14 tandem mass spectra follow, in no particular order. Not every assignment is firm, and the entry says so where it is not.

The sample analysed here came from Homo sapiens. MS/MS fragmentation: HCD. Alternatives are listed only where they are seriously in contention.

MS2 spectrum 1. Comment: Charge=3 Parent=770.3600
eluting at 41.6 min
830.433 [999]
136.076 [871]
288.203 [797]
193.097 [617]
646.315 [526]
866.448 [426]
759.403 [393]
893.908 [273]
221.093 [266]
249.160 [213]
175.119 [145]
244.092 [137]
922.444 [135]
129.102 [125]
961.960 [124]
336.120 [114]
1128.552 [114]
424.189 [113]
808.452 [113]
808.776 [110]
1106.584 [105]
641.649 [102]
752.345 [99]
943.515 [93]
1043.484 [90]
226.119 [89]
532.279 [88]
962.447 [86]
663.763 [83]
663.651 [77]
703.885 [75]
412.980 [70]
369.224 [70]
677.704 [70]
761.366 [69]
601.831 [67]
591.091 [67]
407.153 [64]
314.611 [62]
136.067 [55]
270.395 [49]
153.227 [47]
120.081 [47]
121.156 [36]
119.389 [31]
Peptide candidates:
  YN[Deamidated]QFAYDGKDYIALNEDLR (prob. 85%)
  YNQ[Deamidated]FAYDGKDYIALNEDLR (prob. 10%)
Mods: deamidation on N2
Precursor mass error: -2.9 ppm
Precursor neutral mass: 2308.058 Da
Stretches of unproven order: Y1-Q3, F4-Y6, D7-D10, E16-D17
Annotated peaks, taking the likeliest candidate:
imm F 120.081
imm Y 136.076
y1 175.119
N[Deamidated]Q internal 244.092
y2 288.203
YDG internal 336.120
b3 407.153
y4 532.279
y5 646.315
y6 759.403
y13^2 761.366
y7 830.433
y8 943.515
y9 1106.584

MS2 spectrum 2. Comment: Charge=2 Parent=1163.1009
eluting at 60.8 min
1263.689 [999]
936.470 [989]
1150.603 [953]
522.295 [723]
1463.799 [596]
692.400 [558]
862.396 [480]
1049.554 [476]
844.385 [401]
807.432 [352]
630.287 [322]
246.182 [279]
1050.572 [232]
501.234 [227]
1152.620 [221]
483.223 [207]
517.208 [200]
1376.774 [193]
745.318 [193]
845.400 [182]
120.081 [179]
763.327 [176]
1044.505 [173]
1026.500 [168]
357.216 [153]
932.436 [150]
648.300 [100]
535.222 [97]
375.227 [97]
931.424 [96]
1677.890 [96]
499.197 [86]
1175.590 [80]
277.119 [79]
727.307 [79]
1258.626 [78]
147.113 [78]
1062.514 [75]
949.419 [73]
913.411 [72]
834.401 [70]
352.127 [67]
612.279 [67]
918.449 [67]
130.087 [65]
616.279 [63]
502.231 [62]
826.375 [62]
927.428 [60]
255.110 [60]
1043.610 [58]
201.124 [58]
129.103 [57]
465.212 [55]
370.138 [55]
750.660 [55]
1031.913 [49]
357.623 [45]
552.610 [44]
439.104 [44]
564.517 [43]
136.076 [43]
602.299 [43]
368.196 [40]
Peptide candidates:
  DLGGGTFDVSILTIEDGIFEVK (prob. 99%)
Mods: none
Precursor mass error: +3.6 ppm
Precursor neutral mass: 2324.187 Da
Stretches of unproven order: D1-T6, G17-I18
Annotated peaks:
imm F 120.081
y1-H2O 129.103
y1-NH3 130.087
y1 147.113
a2 201.124
y2 246.182
FE internal 277.119
y3-H2O 357.216
y3 375.227
b6-H2O 483.223
b6 501.234
y4 522.295
b7-H2O 630.287
b7 648.300
y6 692.400
b8-H2O 745.318
b8 763.327
y7 807.432
a9 834.401
b9-H2O 844.385
b9 862.396
b10-H2O 931.424
y8 936.470
b11-H2O 1044.505
y9 1049.554
b11 1062.514
y10 1150.603
b12 1175.590
b13-H2O 1258.626
y11 1263.689
y12 1376.774
y13 1463.799
y15 1677.890

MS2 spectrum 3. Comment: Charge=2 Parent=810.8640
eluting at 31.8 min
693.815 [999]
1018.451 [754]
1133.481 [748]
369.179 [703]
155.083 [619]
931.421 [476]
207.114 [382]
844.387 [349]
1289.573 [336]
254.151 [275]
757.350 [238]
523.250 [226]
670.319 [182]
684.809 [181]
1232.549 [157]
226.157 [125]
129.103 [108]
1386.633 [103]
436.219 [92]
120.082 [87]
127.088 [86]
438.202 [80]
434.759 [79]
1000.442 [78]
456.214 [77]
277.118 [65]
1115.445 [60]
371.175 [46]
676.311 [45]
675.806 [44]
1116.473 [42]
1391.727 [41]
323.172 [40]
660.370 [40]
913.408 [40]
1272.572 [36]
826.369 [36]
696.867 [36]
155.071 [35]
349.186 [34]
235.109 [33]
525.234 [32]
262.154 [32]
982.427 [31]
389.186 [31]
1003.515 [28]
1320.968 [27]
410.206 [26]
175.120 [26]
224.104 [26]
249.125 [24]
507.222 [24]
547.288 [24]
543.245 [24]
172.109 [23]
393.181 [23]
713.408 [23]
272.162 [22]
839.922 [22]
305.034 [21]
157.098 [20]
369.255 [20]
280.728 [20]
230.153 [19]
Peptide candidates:
  SFPGVDSSSSFSSSSR (prob. 99%)
Mods: none
Precursor mass error: +4.4 ppm
Source protein: Olfactomedin-4 (OLFM4, Q6UX06)
Position in protein: 36-51
Precursor neutral mass: 1619.713 Da
Stretches of unproven order: S1-F2
Annotated peaks:
imm F 120.082
PG-CO internal 127.088
GV-CO internal 129.103
PG internal 155.083
GV internal 157.098
y1 175.120
a2 207.114
b2 235.109
PGV internal 254.151
y2 262.154
y3 349.186
PGVD internal 369.179
b4-H2O 371.175
b4 389.186
y4 436.219
PGVDS internal 456.214
y5 523.250
PGVDSS internal 543.245
y6 670.319
y14-H2O^2 684.809
y14^2 693.815
y7 757.350
y8-H2O 826.369
y8 844.387
y9-H2O 913.408
y9 931.421
y10-H2O 1000.442
y10 1018.451
y11 1133.481
y12 1232.549
y13 1289.573
y14 1386.633

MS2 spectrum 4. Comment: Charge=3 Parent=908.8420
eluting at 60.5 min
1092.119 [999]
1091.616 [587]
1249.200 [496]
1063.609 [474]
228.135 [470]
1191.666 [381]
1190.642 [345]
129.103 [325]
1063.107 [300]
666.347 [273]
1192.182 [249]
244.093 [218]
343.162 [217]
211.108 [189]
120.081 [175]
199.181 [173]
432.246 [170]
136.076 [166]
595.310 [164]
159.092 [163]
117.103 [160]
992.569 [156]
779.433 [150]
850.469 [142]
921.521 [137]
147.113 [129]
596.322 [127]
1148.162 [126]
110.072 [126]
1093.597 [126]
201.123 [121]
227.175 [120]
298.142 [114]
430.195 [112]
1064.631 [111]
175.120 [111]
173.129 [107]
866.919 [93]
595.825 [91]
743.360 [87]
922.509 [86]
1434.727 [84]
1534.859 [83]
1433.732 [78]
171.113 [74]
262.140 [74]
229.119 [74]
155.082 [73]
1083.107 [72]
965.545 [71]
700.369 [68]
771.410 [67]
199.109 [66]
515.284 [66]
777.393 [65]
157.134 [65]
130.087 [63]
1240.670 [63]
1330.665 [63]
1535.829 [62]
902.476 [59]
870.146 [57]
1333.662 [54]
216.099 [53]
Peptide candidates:
  AGVIAGLNVLRIIN[Deamidated]EPTAAAIAYGLDK (prob. 65%)
  AGVIAGLN[Deamidated]VLRIINEPTAAAIAYGLDK (prob. 20%)
  AGVIAGLNVLRIINEPTAAAIAYGLDK as its M+1 isotope (prob. 5%)
Source protein: Heat shock 70 kDa protein 1-like (HSPA1L, P34931)
Position in protein: 163-189
Precursor neutral mass: 2723.504 Da
Annotated peaks, taking the likeliest candidate:
y1-H2O 129.103
y1-NH3 130.087
imm Y 136.076
y1 147.113
b3 228.135
y2 262.140
y4 432.246
y5 595.310
y12^2 595.825
y12^2 13C 596.322
y6 666.347
y7 779.433
y8 850.469
y18^2 965.545
y11 1093.597
y12 1190.642
y24^2 1249.200
y14 1434.727

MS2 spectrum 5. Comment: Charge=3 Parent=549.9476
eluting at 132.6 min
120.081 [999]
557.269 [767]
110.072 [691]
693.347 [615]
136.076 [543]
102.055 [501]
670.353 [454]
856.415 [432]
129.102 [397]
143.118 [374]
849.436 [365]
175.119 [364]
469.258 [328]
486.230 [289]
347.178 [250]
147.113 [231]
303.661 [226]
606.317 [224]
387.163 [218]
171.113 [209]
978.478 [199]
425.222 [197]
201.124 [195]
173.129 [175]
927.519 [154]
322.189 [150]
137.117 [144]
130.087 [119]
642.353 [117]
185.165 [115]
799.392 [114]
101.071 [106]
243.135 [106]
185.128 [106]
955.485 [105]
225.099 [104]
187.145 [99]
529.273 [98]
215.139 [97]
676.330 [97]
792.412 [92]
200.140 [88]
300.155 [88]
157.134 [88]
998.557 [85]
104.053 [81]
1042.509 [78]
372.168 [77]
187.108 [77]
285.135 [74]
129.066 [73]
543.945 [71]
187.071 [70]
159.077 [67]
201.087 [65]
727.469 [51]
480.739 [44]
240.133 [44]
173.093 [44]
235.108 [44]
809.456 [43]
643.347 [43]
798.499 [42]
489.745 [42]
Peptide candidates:
  RDDVALEGVSHFFR (prob. 99%)
Mods: none
Precursor mass error: +2.7 ppm
Source protein: Ferritin light chain (FTL, P02792)
Position in protein: 40-53
Precursor neutral mass: 1646.821 Da
Stretches of unproven order: R1-D3
Annotated peaks:
imm E 102.055
imm H 110.072
imm F 120.081
VA-CO internal 143.118
AL-CO internal 157.134
EG-CO internal 159.077
VA internal 171.113
y1 175.119
AL internal 185.128
EG internal 187.071
VS internal 187.108
LE-CO internal 215.139
SH internal 225.099
b4-NH3^2 235.108
LE internal 243.135
HF internal 285.135
LEG internal 300.155
y4^2 303.661
y2 322.189
y5^2 347.178
SHF internal 372.168
b3 387.163
y7^2 425.222
y3 469.258
y8-H2O^2 480.739
b4 486.230
y8^2 489.745
a5 529.273
p-H2O^3 543.945
b5 557.269
y4 606.317
a6 642.353
b6 670.353
y5-NH3 676.330
y5 693.347
y6 792.412
b7 799.392
y7 849.436
b8 856.415
b9 955.485
y8 978.478
b10 1042.509

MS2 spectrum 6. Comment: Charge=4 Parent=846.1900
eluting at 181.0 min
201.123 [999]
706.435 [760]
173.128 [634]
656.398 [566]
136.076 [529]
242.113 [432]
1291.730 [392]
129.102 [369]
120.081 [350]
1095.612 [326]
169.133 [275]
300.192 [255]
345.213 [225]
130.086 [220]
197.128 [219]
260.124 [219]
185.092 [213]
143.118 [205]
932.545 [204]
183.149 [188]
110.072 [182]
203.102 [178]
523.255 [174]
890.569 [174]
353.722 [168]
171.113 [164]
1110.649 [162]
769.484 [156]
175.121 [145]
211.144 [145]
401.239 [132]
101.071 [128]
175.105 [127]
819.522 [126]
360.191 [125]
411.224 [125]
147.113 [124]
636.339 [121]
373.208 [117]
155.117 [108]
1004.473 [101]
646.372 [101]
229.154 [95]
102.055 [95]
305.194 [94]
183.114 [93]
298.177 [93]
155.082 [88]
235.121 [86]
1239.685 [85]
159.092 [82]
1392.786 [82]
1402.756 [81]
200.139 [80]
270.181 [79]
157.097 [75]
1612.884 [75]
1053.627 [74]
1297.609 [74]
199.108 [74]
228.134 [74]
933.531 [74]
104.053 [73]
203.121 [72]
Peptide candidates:
  [Acetyl]-RTTGIVMDSGDGVTHTVPIYEGYALPHAILR (prob. 90%)
Mods: acetylation on the N-terminus
Precursor mass error: +3.6 ppm
Precursor neutral mass: 3380.731 Da
Stretches of unproven order: R1-V17, P18-I19, H27-L30
Annotated peaks:
imm E 102.055
imm M 104.053
imm H 110.072
imm Y 136.076
y1 175.121
TTG-H2O internal 242.113
TTG internal 260.124
GIV internal 270.181
TVP internal 298.177
y5^2 305.194
y6-NH3^2 345.213
y6^2 353.722
TTGI internal 373.208
y6 706.435
y7 819.522
y8 890.569
y9 1053.627
y10 1110.649
y11 1239.685
y12 1402.756
y14 1612.884

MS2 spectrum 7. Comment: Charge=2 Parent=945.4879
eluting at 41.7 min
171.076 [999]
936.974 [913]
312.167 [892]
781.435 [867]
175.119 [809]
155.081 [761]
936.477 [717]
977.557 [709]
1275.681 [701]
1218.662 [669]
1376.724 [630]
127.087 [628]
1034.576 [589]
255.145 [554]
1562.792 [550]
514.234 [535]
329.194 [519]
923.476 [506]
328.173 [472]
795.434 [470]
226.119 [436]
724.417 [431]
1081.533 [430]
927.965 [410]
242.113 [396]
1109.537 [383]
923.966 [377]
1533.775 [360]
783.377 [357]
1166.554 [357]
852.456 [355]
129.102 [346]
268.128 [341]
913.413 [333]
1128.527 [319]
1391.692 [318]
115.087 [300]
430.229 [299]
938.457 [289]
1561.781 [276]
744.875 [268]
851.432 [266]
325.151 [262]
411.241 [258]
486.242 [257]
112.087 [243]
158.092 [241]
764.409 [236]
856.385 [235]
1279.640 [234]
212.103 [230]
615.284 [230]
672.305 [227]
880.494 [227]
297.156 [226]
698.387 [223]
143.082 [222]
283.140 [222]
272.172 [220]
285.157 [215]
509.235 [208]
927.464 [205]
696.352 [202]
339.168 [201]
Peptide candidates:
  GNRGETGPSGPVGPAGAVGPR (prob. 99%)
Mods: none
Precursor mass error: +5.8 ppm
Source protein: Collagen alpha-2(I) chain (COL1A2, P08123)
Position in protein: 976-996
Precursor neutral mass: 1888.961 Da
Stretches of unproven order: G1-R3, G4-E5, P8-S9, P14-V18
Annotated peaks:
imm R-NH3 112.087
GP-CO internal 127.087
GP internal 155.081
y1-NH3 158.092
y1 175.119
GPA internal 226.119
GPS internal 242.113
y2-NH3 255.145
y2 272.172
GPAG internal 283.140
GAVG internal 285.157
PAGA internal 297.156
y3-NH3 312.167
b3 328.173
y3 329.194
PSGP internal 339.168
y4-NH3 411.241
a5 486.242
b5 514.234
b6 615.284
b7 672.305
y8 724.417
y17-NH3^2 744.875
y9-NH3 764.409
y9 781.435
y19-NH3^2 851.432
b9 856.385
y10 880.494
b10 913.413
p-H2O^2 936.477
p-NH3^2 936.974
y11 977.557
y12 1034.576
a12 1081.533
b12 1109.537
b13 1166.554
y14 1218.662
y15 1275.681
y16 1376.724
a18 1533.775
b18 1561.781
y18 1562.792

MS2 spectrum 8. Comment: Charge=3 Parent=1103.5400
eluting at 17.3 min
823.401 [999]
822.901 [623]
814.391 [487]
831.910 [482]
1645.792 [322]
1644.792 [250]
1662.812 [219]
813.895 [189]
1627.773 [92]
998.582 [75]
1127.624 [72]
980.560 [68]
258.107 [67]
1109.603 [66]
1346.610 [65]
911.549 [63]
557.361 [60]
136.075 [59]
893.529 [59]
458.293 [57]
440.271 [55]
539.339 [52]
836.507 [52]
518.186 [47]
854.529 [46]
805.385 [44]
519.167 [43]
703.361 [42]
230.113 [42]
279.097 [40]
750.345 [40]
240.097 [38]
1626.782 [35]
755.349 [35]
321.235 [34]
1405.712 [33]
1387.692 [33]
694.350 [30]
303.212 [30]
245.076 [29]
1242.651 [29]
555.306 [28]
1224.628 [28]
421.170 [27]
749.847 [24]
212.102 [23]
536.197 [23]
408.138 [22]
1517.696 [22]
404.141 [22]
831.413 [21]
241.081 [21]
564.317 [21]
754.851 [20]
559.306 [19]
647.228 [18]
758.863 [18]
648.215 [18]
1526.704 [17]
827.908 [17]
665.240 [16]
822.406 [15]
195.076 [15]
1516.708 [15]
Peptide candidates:
  [Carbamyl]-LASLSTFQQMWISKQEYDESGPSIVHRK (prob. 90%)
Mods: carbamylation on the N-terminus
Precursor mass error: -9.5 ppm
Precursor neutral mass: 3307.598 Da
Stretches of unproven order: L1-K14, P22-I24, R27-K28
Annotated peaks:
imm Y 136.075
QE-CO internal 230.113
QE-H2O internal 240.097
DE internal 245.076
QE internal 258.107
YD internal 279.097
y2 303.212
EYD internal 408.138
QEY internal 421.170
y3 440.271
QEYD internal 536.197
y4 539.339
y10^2 555.306
y12^2 694.350
y13^2 758.863
y14-H2O^2 813.895
y14-NH3^2 814.391
y14^2 822.901
y14^2 13C 823.401
y7 836.507
y8 893.529
y9 980.560
y10 1109.603
y11 1224.628
y12 1387.692
y14-H2O 1626.782
y14-NH3 1627.773
y14 1644.792
y14 13C 1645.792

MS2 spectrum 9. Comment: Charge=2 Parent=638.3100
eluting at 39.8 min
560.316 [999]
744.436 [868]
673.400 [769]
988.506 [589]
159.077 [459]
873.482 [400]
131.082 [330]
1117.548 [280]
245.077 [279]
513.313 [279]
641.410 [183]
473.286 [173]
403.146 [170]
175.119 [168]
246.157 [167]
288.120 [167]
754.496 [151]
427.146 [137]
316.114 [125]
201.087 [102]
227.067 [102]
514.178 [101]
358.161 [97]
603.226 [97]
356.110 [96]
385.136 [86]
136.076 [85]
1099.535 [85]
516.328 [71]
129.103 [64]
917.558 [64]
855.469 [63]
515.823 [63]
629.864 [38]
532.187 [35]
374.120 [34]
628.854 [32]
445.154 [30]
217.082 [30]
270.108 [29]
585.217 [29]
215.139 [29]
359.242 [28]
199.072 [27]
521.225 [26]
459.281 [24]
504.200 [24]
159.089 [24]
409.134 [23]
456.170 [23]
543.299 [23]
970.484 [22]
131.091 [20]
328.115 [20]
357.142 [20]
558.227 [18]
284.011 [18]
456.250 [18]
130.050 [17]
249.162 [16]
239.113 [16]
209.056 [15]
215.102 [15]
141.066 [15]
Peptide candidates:
  SAEDEALSNIAR (prob. 90%)
Mods: none
Precursor mass error: -3.8 ppm
Source protein: Leucine-rich repeat flightless-interacting protein 2 (LRRFIP2, Q9Y608)
Position in protein: 18-29
Precursor neutral mass: 1274.605 Da
Stretches of unproven order: S1-A2
Annotated peaks:
a2 131.082
b2-H2O 141.066
b2 159.077
y1 175.119
AE internal 201.087
ED-CO internal 217.082
ED-H2O internal 227.067
ED internal 245.077
y2 246.157
b3-H2O 270.108
b3 288.120
AED internal 316.114
EDE-H2O internal 356.110
y3 359.242
EDE internal 374.120
b4-H2O 385.136
b4 403.146
AEDE internal 445.154
y4 473.286
b5-H2O 514.178
b5 532.187
y5 560.316
b6-H2O 585.217
b6 603.226
y6 673.400
y7 744.436
y8-H2O 855.469
y8 873.482
y9 988.506
y10-H2O 1099.535
y10 1117.548

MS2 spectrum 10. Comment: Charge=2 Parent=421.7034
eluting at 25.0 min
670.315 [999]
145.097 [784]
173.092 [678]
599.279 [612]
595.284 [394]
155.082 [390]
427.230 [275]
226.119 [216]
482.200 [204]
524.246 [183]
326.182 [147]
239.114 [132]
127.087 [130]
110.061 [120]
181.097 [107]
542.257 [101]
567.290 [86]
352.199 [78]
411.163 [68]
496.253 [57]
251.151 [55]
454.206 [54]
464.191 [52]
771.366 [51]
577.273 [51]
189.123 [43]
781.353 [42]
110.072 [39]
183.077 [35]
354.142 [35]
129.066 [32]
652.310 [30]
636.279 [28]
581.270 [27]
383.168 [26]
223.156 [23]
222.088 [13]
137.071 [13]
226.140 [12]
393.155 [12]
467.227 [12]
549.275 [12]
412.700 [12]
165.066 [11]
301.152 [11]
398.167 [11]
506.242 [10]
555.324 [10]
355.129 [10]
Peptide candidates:
  ATAGDTHLG (prob. 99%)
Mods: none
Precursor mass error: -0.9 ppm
Precursor neutral mass: 841.392 Da
Stretches of unproven order: L8-G9
Annotated peaks:
imm H 110.072
AG internal 129.066
a2 145.097
b2-H2O 155.082
b2 173.092
y2 189.123
HL-CO internal 223.156
b3-H2O 226.119
TH internal 239.114
HL internal 251.151
b4 301.152
y3 326.182
THL internal 352.199
DTH internal 354.142
b5-H2O 398.167
GDTH internal 411.163
p-H2O^2 412.700
y4 427.230
DTHL internal 467.227
y5-H2O 524.246
y5 542.257
y6-H2O 581.270
y6 599.279
b7-H2O 636.279
y7-H2O 652.310
y7 670.315
y8 771.366

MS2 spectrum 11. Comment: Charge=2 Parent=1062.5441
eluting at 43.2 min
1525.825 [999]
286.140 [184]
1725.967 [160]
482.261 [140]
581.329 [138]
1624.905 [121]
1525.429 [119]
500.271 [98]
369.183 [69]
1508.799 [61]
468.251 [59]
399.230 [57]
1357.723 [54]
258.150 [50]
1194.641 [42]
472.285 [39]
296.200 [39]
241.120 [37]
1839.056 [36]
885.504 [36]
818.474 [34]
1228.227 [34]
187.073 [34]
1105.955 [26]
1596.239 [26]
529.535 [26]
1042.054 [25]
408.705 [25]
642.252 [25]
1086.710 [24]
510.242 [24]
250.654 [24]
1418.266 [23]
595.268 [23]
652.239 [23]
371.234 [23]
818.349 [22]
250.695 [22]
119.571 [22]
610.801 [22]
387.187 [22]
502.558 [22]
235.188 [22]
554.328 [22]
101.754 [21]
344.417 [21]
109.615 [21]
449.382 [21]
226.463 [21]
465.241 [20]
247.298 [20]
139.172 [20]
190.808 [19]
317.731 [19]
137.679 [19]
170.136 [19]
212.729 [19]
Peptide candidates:
  N[Deamidated]AVITVPAYFNDSQRQATK (prob. 60%)
  other (prob. 40%)
Precursor neutral mass: 2123.074 Da
Annotated peaks:
b2 187.073
a3 258.150
b3 286.140
b4 399.230
b5-H2O 482.261
b5 500.271
b6-H2O 581.329

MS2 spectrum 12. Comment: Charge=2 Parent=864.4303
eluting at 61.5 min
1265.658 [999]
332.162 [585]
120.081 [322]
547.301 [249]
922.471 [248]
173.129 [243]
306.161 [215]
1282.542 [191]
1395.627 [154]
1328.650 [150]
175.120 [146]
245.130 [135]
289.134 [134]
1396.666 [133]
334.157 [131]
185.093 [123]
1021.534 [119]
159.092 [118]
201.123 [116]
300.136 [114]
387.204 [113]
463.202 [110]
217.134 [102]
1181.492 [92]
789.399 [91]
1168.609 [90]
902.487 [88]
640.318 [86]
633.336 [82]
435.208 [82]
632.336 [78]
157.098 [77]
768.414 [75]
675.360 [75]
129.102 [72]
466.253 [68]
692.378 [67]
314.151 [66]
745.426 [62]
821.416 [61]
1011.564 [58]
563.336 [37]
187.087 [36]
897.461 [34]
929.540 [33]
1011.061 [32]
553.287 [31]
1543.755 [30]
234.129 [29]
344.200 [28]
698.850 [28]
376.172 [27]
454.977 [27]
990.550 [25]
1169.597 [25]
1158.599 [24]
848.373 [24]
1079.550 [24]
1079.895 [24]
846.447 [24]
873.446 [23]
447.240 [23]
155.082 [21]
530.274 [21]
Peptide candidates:
  SPFMPFVTEELFQR (prob. 99%)
Mods: none
Precursor mass error: +4.1 ppm
Source protein: Valine--tRNA ligase (VARS1, P26640)
Position in protein: 1061-1074
Precursor neutral mass: 1726.846 Da
Stretches of unproven order: S1-P2, L11-Q13
Annotated peaks:
imm F 120.081
a2 157.098
VT-CO internal 173.129
y1 175.120
b2 185.093
VT internal 201.123
PF-CO internal 217.134
PF internal 245.130
b3-H2O 314.151
b3 332.162
PFV internal 344.200
PFM internal 376.172
a4 435.208
b4 463.202
y4 563.336
y10^2 633.336
y5 692.378
y11^2 698.850
y6 821.416
y7 922.471
y8 1021.534
y9 1168.609
y10 1265.658
y11 1396.666
y12 1543.755

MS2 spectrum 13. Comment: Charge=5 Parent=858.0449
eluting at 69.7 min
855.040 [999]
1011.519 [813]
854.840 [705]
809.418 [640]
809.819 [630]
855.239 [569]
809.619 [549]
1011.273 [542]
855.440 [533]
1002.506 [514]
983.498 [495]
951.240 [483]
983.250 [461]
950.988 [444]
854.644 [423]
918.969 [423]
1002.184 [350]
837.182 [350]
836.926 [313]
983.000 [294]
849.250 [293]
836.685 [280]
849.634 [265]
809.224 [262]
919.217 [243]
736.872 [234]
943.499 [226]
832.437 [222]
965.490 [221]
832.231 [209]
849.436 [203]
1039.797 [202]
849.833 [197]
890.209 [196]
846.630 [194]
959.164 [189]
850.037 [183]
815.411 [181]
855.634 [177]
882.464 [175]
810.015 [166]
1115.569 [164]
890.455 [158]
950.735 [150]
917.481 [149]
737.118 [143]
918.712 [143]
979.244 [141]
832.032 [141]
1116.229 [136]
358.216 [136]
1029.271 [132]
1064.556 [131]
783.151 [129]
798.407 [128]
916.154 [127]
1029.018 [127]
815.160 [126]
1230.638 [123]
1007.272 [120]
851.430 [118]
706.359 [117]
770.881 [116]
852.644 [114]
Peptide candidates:
  MLLEKDVNPGGKEETPGQRPAVTETHQLAELNEKKNER (prob. 60%)
  other (prob. 40%)
Precursor neutral mass: 4285.188 Da
Annotated peaks:
b3 358.216
b13^2 706.359
b14^2 770.881
y36^5 809.224
y36^5 13C 809.418
y36^5 13C2 809.619
y36^5 13C3 809.819
p-NH3^5 854.644
p-NH3^5 13C 854.840
p-NH3^5 13C2 855.040
p-NH3^5 13C3 855.239
y14^2 855.440
y23^3 882.464
y24^3 916.154
y7 917.481
b8 943.499
y25^3 959.164
y26^3 1002.184
y17-NH3^2 1011.519
b21-H2O^2 1115.569
y10 1230.638

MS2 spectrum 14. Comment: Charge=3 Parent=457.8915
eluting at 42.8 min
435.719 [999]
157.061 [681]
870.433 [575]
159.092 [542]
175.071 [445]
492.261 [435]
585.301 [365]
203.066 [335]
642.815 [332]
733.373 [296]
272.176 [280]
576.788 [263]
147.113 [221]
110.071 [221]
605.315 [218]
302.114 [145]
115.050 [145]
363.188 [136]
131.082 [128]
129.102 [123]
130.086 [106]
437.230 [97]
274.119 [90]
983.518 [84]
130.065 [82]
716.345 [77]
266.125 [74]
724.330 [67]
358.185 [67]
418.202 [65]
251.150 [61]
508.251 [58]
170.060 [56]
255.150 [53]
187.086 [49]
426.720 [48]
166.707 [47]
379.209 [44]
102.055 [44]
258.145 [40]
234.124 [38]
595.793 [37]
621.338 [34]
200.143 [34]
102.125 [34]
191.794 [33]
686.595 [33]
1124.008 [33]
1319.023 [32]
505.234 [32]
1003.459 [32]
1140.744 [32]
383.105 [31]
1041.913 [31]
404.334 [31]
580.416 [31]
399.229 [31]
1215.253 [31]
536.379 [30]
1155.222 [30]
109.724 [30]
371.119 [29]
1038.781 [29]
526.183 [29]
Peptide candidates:
  SDWIHQLESEK (prob. 99%)
Mods: none
Precursor mass error: +4.4 ppm
Source protein: Troponin T, slow skeletal muscle (TNNT1, P13805)
Position in protein: 227-237
Precursor neutral mass: 1370.653 Da
Stretches of unproven order: L7-E8, S9-E10
Annotated peaks:
imm E 102.055
imm H 110.071
y1-H2O 129.102
y1-NH3 130.086
y1 147.113
imm W 159.092
a2 175.071
b2 203.066
IH internal 251.150
y2-H2O 258.145
HQ internal 266.125
DW-CO internal 274.119
DW internal 302.114
y6-H2O^2 358.185
y3 363.188
IHQ internal 379.209
y7^2 435.719
WIH internal 437.230
y8^2 492.261
HQLE internal 508.251
y9-NH3^2 576.788
y9^2 585.301
y5 605.315
y10^2 642.815
y6-NH3 716.345
y6 733.373
y7 870.433
y8 983.518